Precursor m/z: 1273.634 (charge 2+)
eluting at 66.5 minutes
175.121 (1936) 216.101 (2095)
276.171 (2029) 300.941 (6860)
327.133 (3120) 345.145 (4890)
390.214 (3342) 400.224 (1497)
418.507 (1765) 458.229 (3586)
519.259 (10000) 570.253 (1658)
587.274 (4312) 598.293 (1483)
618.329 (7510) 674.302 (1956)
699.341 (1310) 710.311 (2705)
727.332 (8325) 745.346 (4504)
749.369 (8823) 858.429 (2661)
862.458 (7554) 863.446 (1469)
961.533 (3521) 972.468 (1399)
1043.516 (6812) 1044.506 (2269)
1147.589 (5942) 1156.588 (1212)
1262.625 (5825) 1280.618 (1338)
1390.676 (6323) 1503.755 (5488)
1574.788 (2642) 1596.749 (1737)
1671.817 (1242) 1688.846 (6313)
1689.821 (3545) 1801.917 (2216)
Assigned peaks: [(175.121, "y1+ +R"), (276.171, "y2+ +T"), (390.214, "y3+ +N"), (519.259, "y4+ +E"), (618.329, "y5+ +V"), (749.369, "y6+ +M"), (862.458, "y7+ +L"), (961.533, "y8+ +V"), (1147.589, "y10+ +GE"), (1262.625, "y11+ +D"), (1390.676, "y12+ +Q"), (1503.755, "y13+ +L"), (1574.788, "y14+ +A"), (1688.846, "y15+ +N"), (1801.917, "y16+ +I"), (216.101, "b2+ +[Carbamidomethyl]-GT"), (345.145, "b3+ +E"), (458.229, "b4+ +L"), (587.274, "b5+ +E"), (674.302, "b6+ +S"), (745.346, "b7+ +A"), (858.429, "b8+ +I"), (972.468, "b9+ +N"), (1043.516, "b10+ +A"), (1156.588, "b11+ +L"), (1671.817, "y15-NH3+"), (327.133, "b3-H2O+"), (727.332, "b7-H2O+")]
Top hit: [Carbamidomethyl]-GTELESAINALQDGEVLMVENTR
Est. probability: 0.75
Alternative assignments: nothing close

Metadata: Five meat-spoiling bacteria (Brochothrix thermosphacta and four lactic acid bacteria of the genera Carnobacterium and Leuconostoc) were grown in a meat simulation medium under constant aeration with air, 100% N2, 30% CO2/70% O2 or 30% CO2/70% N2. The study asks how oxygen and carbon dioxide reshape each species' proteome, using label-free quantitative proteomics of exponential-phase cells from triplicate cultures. Recorded for this sample: material: bacterial cells; medium: meat simulation medium; time: exponential growth phase. For digestion, trypsin was used. The instrument was Q Exactive HF-X, and the fragmentation method was HCD.